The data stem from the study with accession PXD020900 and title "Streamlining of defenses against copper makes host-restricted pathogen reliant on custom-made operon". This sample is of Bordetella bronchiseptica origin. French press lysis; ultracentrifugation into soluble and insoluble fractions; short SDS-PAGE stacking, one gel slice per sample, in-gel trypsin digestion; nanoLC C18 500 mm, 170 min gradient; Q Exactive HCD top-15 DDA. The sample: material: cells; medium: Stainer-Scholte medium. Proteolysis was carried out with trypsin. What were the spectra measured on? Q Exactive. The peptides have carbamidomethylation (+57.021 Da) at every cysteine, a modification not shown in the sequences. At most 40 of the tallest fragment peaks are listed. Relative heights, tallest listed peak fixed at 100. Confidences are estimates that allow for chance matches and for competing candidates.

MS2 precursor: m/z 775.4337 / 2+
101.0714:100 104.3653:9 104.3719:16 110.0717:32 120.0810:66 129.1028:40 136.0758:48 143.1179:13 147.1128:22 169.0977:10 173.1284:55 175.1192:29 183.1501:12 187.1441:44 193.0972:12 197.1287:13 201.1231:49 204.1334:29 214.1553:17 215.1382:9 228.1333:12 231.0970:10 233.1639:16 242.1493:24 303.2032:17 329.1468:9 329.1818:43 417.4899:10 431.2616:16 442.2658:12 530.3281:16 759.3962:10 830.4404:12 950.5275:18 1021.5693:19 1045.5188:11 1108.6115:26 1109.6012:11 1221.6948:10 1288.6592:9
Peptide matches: {"SLQLSAGTYVVQVGK": 0.99}
Molecular formula: C69H116N18O22
Calculated mass: 1548.8512 Da
Mass error: +1.1 ppm
Intensity explained: 61%
Cleavages seen: 10 of 14
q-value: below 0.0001
Protein: Tyrosine--tRNA ligase (tyrS, Q7WFD0)
Protein positions: 385-399
Organism: Bordetella bronchiseptica
Measured neutral mass: 1548.853 Da
Peak identities: 101.0714 = imm Q, 129.1028 = y1-H2O, 136.0758 = imm Y, 147.1128 = y1, 173.1284 = a2, 201.1231 = b2, 204.1334 = y2, 214.1553 = int(LQ-CO), 228.1333 = int(VQ), 242.1493 = int(LQ), 303.2032 = y3, 329.1818 = b3, 431.2616 = y4, 442.2658 = b4, 530.3281 = y5, 950.5275 = y9, 1021.5693 = y10, 1108.6115 = y11, 1221.6948 = y12